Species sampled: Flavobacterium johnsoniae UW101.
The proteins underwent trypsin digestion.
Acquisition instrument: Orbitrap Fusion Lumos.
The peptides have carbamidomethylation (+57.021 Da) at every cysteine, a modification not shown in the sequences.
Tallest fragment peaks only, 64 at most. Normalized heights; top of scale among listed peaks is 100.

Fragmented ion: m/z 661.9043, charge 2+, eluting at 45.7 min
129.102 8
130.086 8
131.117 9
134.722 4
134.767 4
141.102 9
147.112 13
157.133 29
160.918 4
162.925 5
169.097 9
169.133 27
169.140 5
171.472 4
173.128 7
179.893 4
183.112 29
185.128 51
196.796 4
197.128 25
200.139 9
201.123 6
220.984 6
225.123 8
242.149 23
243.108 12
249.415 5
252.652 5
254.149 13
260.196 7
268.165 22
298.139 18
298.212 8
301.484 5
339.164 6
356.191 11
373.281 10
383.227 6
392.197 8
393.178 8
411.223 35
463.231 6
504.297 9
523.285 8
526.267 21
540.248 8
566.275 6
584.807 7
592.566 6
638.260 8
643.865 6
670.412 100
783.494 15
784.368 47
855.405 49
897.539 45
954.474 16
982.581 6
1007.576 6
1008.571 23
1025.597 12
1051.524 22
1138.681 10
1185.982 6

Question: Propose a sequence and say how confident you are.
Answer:
- IALQNLPAELIK - 99%

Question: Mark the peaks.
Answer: 129.102 [y1-H2O], 130.086 [y1-NH3], 147.112 [y1], 157.133 [a2], 185.128 [b2], 260.196 [y2], 298.139 [int(PAE)], 298.212 [b3], 356.191 [int(LQN)], 373.281 [y3], 411.223 [int(LPAE)], 504.297 [y9-H2O^2], 523.285 [b5-NH3], 670.412 [y6], 783.494 [y7], 897.539 [y8], 1008.571 [y9-NH3], 1025.597 [y9], 1138.681 [y10]
Looks chimeric with: LSAPVAPFFMDK [z=2] - 201.123 [b2], 393.178 [y3], 540.248 [y4], 784.368 [y6], 855.405 [y7], 954.474 [y8], 1051.524 [y9]